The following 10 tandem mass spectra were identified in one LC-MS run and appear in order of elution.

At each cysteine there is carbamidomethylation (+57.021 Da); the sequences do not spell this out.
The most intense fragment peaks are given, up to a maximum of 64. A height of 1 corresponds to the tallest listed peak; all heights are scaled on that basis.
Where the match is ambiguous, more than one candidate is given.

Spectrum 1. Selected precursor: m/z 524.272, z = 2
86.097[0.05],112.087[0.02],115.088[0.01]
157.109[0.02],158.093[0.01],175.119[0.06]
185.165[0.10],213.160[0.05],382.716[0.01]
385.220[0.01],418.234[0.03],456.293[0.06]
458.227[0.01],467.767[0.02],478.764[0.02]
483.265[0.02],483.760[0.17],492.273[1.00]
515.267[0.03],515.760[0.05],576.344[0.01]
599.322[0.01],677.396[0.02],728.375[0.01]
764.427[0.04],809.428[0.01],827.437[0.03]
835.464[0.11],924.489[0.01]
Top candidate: RVEVM(ox)AGNR, probable
Monoisotopic mass: 1046.5291 Da
Bonds covered: 2 of 8
Protein: Enoyl-CoA hydratase/isomerase (FRAAL1641, Q0RQ80)
Observed mass: 1046.529 Da
Assignments:
ion	m/z
immonium R-NH3	112.09
y1-H2O	157.11
y1-NH3	158.09
y1	175.12
b3	385.22
precursor-CH4SO^2+	492.27
precursor-H2O^2+	515.27
precursor-NH3^2+	515.76
y6-CH4SO	599.32
b8-CH4SO	809.43
y8-CH4SO	827.44

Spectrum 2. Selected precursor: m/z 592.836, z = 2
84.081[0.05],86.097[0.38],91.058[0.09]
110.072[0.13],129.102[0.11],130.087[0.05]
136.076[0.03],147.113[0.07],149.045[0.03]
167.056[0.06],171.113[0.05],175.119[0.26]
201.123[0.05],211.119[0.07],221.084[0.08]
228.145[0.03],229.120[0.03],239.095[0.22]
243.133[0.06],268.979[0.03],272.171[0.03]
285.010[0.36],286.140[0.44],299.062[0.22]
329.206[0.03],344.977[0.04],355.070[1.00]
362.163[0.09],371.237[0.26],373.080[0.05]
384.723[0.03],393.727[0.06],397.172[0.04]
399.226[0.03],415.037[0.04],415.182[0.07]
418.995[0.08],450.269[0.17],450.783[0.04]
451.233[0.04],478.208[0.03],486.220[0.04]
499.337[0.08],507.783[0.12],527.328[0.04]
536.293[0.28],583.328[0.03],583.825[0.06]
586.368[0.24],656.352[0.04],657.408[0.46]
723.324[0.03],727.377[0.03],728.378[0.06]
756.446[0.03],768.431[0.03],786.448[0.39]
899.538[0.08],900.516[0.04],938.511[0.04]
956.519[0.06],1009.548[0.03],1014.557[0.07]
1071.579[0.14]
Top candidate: IGDLEASKPVR, secure
Monoisotopic mass: 1183.6561 Da
Bonds covered: 9 of 10
Protein: Uroporphyrin-III C-methyltransferase (hemD, Q0RS15)
Observed mass: 1183.657 Da
Assignments:
ion	m/z
immonium K-NH3	84.08
immonium L/I	86.10
b2	171.11
y1	175.12
int. DL-CO	201.12
int. DL	229.12
int. LE	243.13
b3	286.14
y6^2+	329.21
y3	371.24
y7-H2O^2+	384.72
y7^2+	393.73
b4	399.23
int. GDLE	415.18
y8^2+	450.27
y4	499.34
y9^2+	507.78
y10^2+	536.29
precursor-H2O^2+	583.83
y5	586.37
y6	657.41
y7-H2O	768.43
y7	786.45
y8	899.54
y9	1014.56
y10	1071.58

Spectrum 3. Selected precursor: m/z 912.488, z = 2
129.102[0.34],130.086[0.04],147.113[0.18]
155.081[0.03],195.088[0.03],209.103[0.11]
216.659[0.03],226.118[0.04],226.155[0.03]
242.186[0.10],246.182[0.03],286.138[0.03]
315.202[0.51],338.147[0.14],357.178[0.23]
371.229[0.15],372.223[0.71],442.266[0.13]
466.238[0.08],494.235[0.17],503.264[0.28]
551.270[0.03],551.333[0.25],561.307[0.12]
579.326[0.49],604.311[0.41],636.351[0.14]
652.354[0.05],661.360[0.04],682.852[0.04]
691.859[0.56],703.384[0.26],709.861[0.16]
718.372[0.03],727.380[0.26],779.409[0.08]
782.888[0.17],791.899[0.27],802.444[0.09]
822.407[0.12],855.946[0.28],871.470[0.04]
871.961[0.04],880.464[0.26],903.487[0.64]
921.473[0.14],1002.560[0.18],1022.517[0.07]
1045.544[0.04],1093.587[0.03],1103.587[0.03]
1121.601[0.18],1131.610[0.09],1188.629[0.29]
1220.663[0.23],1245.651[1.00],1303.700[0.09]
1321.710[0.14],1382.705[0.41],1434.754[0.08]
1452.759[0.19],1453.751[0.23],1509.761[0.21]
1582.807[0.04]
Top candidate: IKEAHGGEVTVVTMGPAK, secure
Monoisotopic mass: 1822.9611 Da
Bonds covered: 16 of 17
Protein: Electron transfer flavoprotein subunit beta (fixA, Q0RDG6)
Observed mass: 1822.961 Da
Assignments:
ion	m/z
y1-H2O	129.10
y1-NH3	130.09
y1	147.11
int. GP	155.08
int. HG	195.09
int. AH	209.10
int. GPA	226.12
b2	242.19
int. GEV	286.14
y3	315.20
int. EAH	338.15
b3	371.23
y4	372.22
b4	442.27
int. KEAH	466.24
y5	503.26
a5	551.33
b11^2+	561.31
b5	579.33
y6	604.31
b6	636.35
b13-H2O^2+	652.35
b13^2+	661.36
y14-H2O^2+	682.85
y14^2+	691.86
y7	703.38
b14-NH3^2+	718.37
y15^2+	727.38
y16-H2O^2+	782.89
y16^2+	791.90
y8	802.44
b8	822.41
y17^2+	855.95
y9	903.49
b9	921.47
y10	1002.56
b10	1022.52
b11-H2O	1103.59
b11	1121.60
y11	1131.61
y12	1188.63
b12	1220.66
y13	1245.65
b13-H2O	1303.70
b13	1321.71
y14	1382.71
b14-H2O	1434.75
b14	1452.76
y15	1453.75
b15	1509.76
y16	1582.81

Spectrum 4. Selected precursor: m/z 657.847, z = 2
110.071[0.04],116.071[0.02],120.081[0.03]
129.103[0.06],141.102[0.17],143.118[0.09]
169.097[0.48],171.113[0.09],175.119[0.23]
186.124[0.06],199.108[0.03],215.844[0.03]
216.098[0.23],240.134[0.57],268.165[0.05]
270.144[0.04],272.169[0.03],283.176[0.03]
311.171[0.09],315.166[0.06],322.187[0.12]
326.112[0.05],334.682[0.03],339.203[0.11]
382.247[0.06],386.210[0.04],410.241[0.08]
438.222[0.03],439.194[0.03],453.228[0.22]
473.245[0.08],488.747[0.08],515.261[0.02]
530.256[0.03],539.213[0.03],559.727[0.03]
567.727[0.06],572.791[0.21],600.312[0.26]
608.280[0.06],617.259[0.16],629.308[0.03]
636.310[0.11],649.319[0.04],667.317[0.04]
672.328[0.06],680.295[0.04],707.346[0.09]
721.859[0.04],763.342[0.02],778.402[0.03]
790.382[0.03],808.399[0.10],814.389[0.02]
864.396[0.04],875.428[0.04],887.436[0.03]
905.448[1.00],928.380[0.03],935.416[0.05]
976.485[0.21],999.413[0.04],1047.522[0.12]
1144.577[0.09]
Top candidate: VAPAAPTAYSGGRP, secure
Monoisotopic mass: 1313.6728 Da
Bonds covered: 10 of 13
Protein: Acetylglutamate kinase (argB, Q0RFA8)
Observed mass: 1313.679 Da
Assignments:
ion	m/z
y1	116.07
int. AP-CO	141.10
a2	143.12
int. AP	169.10
b2	171.11
int. PT	199.11
int. APA	240.13
b3	268.17
int. APT	270.14
y2	272.17
int. APAA	311.17
b4	339.20
a5	382.25
b5	410.24
y9^2+	453.23
y5	473.25
y10^2+	488.75
y11-H2O^2+	515.26
y12^2+	572.79
b13^2+	600.31
y6	636.31
y7	707.35
y8-H2O	790.38
y8	808.40
y9-H2O	887.44
y9	905.45
y10	976.49
y11	1047.52
y12	1144.58

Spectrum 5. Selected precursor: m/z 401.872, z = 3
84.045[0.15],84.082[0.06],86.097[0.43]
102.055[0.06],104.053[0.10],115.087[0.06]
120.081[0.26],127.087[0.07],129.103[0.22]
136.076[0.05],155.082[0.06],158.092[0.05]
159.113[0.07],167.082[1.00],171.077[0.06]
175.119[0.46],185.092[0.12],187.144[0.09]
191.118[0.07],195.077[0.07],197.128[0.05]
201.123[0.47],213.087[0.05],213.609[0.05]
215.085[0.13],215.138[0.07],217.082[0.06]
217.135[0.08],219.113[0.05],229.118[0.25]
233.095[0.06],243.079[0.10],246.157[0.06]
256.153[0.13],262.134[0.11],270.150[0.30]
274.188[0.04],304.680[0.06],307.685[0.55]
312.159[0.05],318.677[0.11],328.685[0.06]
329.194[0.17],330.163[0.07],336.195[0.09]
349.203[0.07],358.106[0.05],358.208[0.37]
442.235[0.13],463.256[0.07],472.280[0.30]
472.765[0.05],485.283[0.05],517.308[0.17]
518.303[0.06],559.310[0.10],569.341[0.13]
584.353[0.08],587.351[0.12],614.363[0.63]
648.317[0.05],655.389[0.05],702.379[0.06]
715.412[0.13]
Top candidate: EMDLTPDKVR, secure
Monoisotopic mass: 1202.5965 Da
Bonds covered: 5 of 9
Protein: RNA polymerase sigma factor SigA (rpoD, Q0RP58)
Observed mass: 1202.594 Da
Assignments:
ion	m/z
immonium E-H2O	84.05
immonium K-NH3	84.08
immonium L/I	86.10
a1	102.06
immonium M	104.05
y1-NH3	158.09
y1	175.12
a2	233.10
b2-H2O	243.08
y2	274.19
y5^2+	307.69
y6-H2O^2+	349.20
b3-H2O	358.11
y6^2+	358.21
y8-H2O^2+	463.26
y4	517.31
y5	614.36
y6	715.41

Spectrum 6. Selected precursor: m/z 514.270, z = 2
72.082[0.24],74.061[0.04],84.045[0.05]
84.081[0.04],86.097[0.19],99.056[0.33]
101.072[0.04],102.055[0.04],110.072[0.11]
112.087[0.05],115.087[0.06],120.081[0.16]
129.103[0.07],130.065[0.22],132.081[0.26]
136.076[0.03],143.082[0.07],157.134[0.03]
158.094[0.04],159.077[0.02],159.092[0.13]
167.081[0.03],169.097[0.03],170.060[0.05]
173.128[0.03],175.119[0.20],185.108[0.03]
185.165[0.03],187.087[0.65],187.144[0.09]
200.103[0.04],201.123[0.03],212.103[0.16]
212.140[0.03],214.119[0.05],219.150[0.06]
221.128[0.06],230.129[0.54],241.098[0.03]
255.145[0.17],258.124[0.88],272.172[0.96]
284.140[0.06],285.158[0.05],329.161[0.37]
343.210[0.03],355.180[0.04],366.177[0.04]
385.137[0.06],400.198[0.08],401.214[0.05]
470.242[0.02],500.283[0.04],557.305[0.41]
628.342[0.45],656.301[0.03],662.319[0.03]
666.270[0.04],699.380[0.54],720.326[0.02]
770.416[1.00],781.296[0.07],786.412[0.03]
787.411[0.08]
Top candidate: AWAAAGVEPR, secure
Monoisotopic mass: 1026.5247 Da
Bonds covered: 8 of 9
Protein: Probable acetyl-CoA acetyltransferase (FRAAL3973, Q0RIQ2)
Observed mass: 1026.525 Da
Assignments:
ion	m/z
immonium V	72.08
immonium E-H2O	84.05
immonium E	102.06
immonium R-NH3	112.09
int. AA-CO	115.09
int. AA	143.08
y1-NH3	158.09
immonium W	159.09
y1	175.12
int. AAG	200.10
int. AAA	214.12
a2	230.13
y2-NH3	255.15
b2	258.12
y2	272.17
b3	329.16
b4	400.20
y3	401.21
y9-NH3^2+	470.24
y4	500.28
y5	557.31
y6	628.34
y7	699.38
y8	770.42

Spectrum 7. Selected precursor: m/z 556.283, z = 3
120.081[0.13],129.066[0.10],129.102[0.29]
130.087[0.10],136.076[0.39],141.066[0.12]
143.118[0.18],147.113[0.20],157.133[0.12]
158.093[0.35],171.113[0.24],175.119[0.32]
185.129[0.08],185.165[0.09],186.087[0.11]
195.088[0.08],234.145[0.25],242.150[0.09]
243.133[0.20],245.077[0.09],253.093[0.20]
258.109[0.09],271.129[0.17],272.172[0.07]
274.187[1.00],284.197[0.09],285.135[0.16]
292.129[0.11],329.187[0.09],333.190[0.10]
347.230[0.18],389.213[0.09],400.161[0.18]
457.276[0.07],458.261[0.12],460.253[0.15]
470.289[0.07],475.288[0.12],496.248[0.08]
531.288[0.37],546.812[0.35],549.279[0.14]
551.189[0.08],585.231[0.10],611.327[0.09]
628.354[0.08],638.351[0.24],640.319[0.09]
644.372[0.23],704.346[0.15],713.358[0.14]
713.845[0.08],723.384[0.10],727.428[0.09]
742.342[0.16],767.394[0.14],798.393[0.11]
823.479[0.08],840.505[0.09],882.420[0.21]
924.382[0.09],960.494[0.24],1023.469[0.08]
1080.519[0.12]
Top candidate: AGLEQAHGCVLAADVR, secure
Monoisotopic mass: 1665.8257 Da
Bonds covered: 11 of 15
Protein: Molybdopterin molybdenumtransferase (moaA, Q0RC11)
Observed mass: 1665.827 Da
Assignments:
ion	m/z
b2	129.07
y1-NH3	158.09
y1	175.12
b3	242.15
int. AAD	258.11
y2	274.19
int. VLA	284.20
y3	389.21
y4	460.25
y5	531.29
y10^2+	549.28
y12-NH3^2+	640.32
y6	644.37
y13-H2O^2+	704.35
y13^2+	713.36
y15^2+	798.39
y9	960.49
b10	1023.47
y10-NH3	1080.52
Probable second peptide in the scan: NAFHDPTDEYQLSK (3+, m/z 555.59): y1 147.11, b2 186.09, y2 234.15, y3 347.23, y4 475.29, y5 638.35, y6 767.39, y7 882.42

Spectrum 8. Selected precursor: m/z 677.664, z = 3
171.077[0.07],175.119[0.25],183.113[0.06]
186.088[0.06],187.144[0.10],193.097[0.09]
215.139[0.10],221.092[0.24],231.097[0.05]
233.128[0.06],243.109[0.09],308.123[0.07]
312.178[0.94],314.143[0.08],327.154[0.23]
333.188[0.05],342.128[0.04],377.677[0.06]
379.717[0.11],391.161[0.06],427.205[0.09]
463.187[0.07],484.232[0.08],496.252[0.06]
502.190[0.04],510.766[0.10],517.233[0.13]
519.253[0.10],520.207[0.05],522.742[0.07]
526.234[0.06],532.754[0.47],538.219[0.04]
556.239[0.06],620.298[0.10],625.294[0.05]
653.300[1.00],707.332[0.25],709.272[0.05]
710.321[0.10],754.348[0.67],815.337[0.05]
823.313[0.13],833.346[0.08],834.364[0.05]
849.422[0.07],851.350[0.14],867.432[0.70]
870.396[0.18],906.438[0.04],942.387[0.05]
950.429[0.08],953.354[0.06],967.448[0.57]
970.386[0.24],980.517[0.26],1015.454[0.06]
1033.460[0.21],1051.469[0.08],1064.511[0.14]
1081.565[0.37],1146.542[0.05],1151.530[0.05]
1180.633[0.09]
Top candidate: YGSTEAGGQVTILTPEDHR, secure
Monoisotopic mass: 2029.9705 Da
Bonds covered: 12 of 18
Protein: Acyl-CoA synthetase (Long-chain-fatty-acid--CoA ligase) (FRAAL3400, Q0RKB4)
Observed mass: 2029.970 Da
Assignments:
ion	m/z
y1	175.12
int. GQ	186.09
int. TI-CO	187.14
a2	193.10
int. TI	215.14
b2	221.09
int. TE	231.10
int. GGQ	243.11
b3	308.12
y2	312.18
y5^2+	327.15
int. PED	342.13
y6^2+	377.68
b4-H2O	391.16
y3	427.21
b5-H2O	520.21
b5	538.22
y5	653.30
y6	754.35
b9-H2O	833.35
y7-H2O	849.42
b9	851.35
y7	867.43
b10	950.43
y8	980.52
b11-H2O	1033.46
b11	1051.47
y9	1081.57
b12-H2O	1146.54
y10	1180.63
Probable second peptide in the scan: YMHNYNFPPYSTGETGR (3+, m/z 678.63): y3 333.19, y5 519.25, y6 620.30, y7 707.33, b5 709.27, y8 870.40, y9 967.45, b7 970.39

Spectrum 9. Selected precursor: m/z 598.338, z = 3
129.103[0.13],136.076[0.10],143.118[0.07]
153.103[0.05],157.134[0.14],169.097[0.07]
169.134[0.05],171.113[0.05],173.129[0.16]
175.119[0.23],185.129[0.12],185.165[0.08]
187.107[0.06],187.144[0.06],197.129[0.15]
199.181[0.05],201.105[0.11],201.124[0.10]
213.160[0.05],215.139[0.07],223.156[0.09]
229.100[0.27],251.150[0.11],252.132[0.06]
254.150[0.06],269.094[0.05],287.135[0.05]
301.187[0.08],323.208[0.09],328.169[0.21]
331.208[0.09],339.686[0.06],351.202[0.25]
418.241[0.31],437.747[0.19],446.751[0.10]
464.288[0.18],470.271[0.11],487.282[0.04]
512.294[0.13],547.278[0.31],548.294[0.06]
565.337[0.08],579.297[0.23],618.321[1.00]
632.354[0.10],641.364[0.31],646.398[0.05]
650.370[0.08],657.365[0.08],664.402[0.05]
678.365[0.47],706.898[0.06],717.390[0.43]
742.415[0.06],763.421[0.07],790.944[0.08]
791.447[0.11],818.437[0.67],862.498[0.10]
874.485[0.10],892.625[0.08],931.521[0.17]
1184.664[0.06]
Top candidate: LAPMVPPGVITVAESGVR, secure
Monoisotopic mass: 1791.9917 Da
Bonds covered: 11 of 17
Protein: Indole-3-glycerol phosphate synthase (trpC, Q0RFX9)
Observed mass: 1791.992 Da
Assignments:
ion	m/z
int. VA-CO	143.12
a2	157.13
int. AP	169.10
int. VP-CO	169.13
int. VA	171.11
int. TV-CO	173.13
y1	175.12
b2	185.13
int. VI-CO	185.17
int. IT-CO	187.14
int. VP	197.13
int. PM-CO	201.11
int. TV	201.12
int. VI	213.16
int. IT	215.14
int. PM	229.10
int. PGV	254.15
int. PMV	328.17
y3	331.21
int. VPPG	351.20
y4	418.24
int. PPGVI	464.29
b5	512.29
int. PPGVIT	565.34
int. PMVPPG	579.30
y6	618.32
y13-H2O^2+	632.35
y13^2+	641.36
y7	717.39
b8	763.42
y8	818.44
y9	931.52
y12	1184.66

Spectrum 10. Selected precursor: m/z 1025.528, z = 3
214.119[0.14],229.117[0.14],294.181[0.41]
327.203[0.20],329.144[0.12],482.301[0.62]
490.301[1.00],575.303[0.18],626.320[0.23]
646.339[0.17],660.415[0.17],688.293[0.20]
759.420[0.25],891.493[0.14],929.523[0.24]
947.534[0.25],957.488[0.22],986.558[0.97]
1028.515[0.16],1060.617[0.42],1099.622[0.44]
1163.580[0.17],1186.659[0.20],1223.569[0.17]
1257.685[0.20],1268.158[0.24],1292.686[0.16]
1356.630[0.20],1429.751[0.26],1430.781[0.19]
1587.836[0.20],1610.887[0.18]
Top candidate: EVETKEQIASTASISAGDSAIGGLIAEALDK, probable
Monoisotopic mass: 3073.5667 Da
Bonds covered: 12 of 30
Observed mass: 3073.562 Da
Assignments:
ion	m/z
b2	229.12
y5	575.30
y6	646.34
y7	759.42
y9	929.52
b8	957.49
y10	986.56
b9	1028.52
y11	1099.62
y13	1257.69
y15	1429.75
y17	1587.84
Probable second peptide in the scan: AGDMDVVAEVGDEEIAEVLAIWTGIPVFK (3+, m/z 1025.19): y2 294.18, y4 490.30, b7 688.29, y8 947.53, y9 1060.62

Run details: Sample from Frankia alni ACN14a. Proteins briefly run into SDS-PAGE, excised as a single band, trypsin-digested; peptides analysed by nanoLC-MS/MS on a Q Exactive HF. Conditions of this sample: strain: ACN14a. The proteins were cleaved with trypsin.